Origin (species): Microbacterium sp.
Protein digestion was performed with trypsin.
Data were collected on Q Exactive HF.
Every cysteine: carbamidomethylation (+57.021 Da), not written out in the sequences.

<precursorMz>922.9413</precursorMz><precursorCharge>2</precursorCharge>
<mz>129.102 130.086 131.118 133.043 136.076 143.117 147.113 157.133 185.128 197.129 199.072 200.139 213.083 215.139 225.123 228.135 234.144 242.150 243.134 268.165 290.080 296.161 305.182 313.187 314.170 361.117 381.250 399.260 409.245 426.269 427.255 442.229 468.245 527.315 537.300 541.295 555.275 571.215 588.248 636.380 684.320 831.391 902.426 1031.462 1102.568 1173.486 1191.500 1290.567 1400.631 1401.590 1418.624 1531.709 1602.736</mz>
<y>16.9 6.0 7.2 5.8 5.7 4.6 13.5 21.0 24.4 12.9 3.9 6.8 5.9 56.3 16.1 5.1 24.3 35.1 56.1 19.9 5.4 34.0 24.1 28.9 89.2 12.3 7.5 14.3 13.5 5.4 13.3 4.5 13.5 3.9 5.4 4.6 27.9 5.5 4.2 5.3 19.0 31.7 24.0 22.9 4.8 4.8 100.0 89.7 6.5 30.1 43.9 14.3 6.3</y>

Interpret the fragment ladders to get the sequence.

Precursor m/z = 922.9413, charge = 2+, neutral mass = 1843.868 Da.

Reading the y ions from the C-terminus, with water plus a proton (19.018) as the start:
y1 147.113: +128.095 = K
y2 234.144: +87.031 = S
y3 305.182: +71.038 = A
y4 468.245: +163.063 = Y
y5 555.275: +87.030 = S
y6 684.320: +129.045 = E
y7 831.391: +147.071 = F
y8 902.426: +71.035 = A
y9 1031.462: +129.036 = E
y10 1191.500: +160.038 = C(+57.02)
y11 1290.567: +99.067 = V
y12 1418.624: +128.057 = Q
y13 1531.709: +113.085 = L/I
y14 1602.736: +71.027 = A
From the final y ion to the full peptide (MH+): 242.14 = perhaps E + L/I, or K + N (order unknown)

The b ladder begins at 1.007 (a proton) and is read from the N-terminus:
b2 243.134: +242.127 = perhaps E + L/I, or K + N (order unknown)
b3 314.170: +71.036 = A
b4 427.255: +113.085 = L/I

Sequence with mass gaps: <242.127>ALQVCEAFESYASK. Each L may be isoleucine.

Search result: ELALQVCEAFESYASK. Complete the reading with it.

242.127 = EL (calculated 242.127)
Whole peptide: calculated 1843.866 Da, measured 1843.868.

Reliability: near certain, 99%
Assigned peaks: y1-H2O at 129.102, y1-NH3 at 130.086, imm C(cam) at 133.043, imm Y at 136.076, y1 at 147.113, int(LA-CO) at 157.133, int(LA) at 185.128, int(QV-CO) at 200.139, a2 at 215.139, b2-H2O at 225.123, int(QV) at 228.135, y2 at 234.144, int(LQ) at 242.150, b2 at 243.134, int(CE) at 290.080, b3-H2O at 296.161, y3 at 305.182, int(ALQ) at 313.187, b3 at 314.170, int(CEA) at 361.117, a4 at 399.260, b4-H2O at 409.245, int(LALQ) at 426.269, b4 at 427.255, y4 at 468.245, b5-H2O at 537.300, y5 at 555.275, y6 at 684.320, y7 at 831.391, y8 at 902.426, y9 at 1031.462, y10-H2O at 1173.486, y10 at 1191.500, y11 at 1290.567, y12-NH3 at 1401.590, y12 at 1418.624, y13 at 1531.709, y14 at 1602.736